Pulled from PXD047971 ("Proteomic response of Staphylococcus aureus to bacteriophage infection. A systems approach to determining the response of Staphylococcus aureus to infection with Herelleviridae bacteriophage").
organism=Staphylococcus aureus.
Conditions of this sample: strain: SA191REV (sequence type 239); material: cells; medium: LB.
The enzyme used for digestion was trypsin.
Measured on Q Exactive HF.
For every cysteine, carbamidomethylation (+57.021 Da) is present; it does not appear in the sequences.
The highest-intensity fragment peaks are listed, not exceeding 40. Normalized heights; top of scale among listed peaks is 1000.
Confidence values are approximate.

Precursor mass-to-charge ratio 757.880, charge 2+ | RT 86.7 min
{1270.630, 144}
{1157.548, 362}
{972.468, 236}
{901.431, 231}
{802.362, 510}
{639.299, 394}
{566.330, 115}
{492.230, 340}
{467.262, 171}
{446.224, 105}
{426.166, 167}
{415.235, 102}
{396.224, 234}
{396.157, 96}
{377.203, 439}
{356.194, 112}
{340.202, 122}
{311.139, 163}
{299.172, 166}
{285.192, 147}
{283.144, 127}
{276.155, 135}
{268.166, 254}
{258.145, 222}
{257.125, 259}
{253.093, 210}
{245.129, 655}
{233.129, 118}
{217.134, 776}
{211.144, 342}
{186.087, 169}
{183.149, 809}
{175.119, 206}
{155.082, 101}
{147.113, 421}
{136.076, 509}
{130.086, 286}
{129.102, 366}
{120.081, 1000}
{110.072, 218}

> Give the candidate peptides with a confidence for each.
FPLGQAVYFDTEK (0.99)

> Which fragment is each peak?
{"immonium F": 120.081, "int(PL-CO)": 183.149, "a2+": 217.134, "b2+": 245.129, "y6+": 802.362, "immonium Y": 136.076, "y3+": 377.203, "y1+": 147.113, "y5+": 639.299, "y1-H2O+": 129.102, "y10+": 1157.548, "int(PL)": 211.144, "y4+": 492.230, "y1-NH3+": 130.086, "int(GQA)": 257.125, "int(PLG)": 268.166, "y8+": 972.468, "int(PLGQ)": 396.224, "y7+": 901.431, "y2-H2O+": 258.145, "int(PLGQA)": 467.262, "int(GQ)": 186.087, "int(YFD)": 426.166, "int(LGQ)": 299.172, "int(YF)": 311.139, "y11+": 1270.630, "y2+": 276.155, "int(YF-CO)": 283.144, "b3-H2O+": 340.202, "int(PLGQAV)": 566.330, "int(GQAV)": 356.194, "b4+": 415.235}